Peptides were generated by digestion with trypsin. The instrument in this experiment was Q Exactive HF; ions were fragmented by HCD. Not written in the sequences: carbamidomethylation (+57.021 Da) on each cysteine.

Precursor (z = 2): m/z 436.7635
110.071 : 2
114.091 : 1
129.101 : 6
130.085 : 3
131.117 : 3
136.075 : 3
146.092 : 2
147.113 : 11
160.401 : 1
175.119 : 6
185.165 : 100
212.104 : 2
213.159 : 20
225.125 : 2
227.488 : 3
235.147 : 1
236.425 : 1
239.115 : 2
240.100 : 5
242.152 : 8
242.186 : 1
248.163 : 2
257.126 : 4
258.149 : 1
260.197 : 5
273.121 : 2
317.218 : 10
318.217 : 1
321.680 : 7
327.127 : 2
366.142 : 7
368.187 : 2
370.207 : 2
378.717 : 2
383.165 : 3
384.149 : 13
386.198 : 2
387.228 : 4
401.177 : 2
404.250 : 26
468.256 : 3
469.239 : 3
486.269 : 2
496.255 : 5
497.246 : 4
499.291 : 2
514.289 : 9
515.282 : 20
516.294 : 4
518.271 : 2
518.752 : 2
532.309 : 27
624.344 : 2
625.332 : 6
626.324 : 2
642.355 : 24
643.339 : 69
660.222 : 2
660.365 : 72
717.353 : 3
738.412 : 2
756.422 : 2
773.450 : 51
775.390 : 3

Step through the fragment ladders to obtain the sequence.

Taking the precursor at m/z 436.7635 with its charge of 2+, we get a neutral mass of 871.512 Da.

y ions in order from the C-terminus, measured from water plus a proton (19.018):
y1 147.113: +128.095 = K
y2 260.197: +113.084 = L/I
y3 317.218: +57.021 = G
y4 404.250: +87.032 = S
y5 532.309: +128.059 = Q
y6 660.365: +128.056 = Q
y7 773.450: +113.085 = L/I
Between the last y ion and the whole peptide (MH+): 99.07 = V

So the match is VLQQSGLK, and its mass works out to 871.513 Da. The masses do not tell L from I, so that choice is not read from the ladders.

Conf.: confident, 99%
Fragment annotation: y1-H2O = 129.101, y1-NH3 = 130.085, y1 = 147.113, a2 = 185.165, b2 = 213.159, y2-H2O = 242.186, internal QQ = 257.126, y2 = 260.197, internal QSG = 273.121, y3 = 317.218, y6-H2O^2+ = 321.680, internal LQQ = 370.207, y7-NH3^2+ = 378.717, y7^2+ = 387.228, internal QQSG = 401.177, y4 = 404.250, y5-NH3 = 515.282, y5 = 532.309, y6-H2O = 642.355, y6-NH3 = 643.339, y6 = 660.365, y7-NH3 = 756.422, y7 = 773.450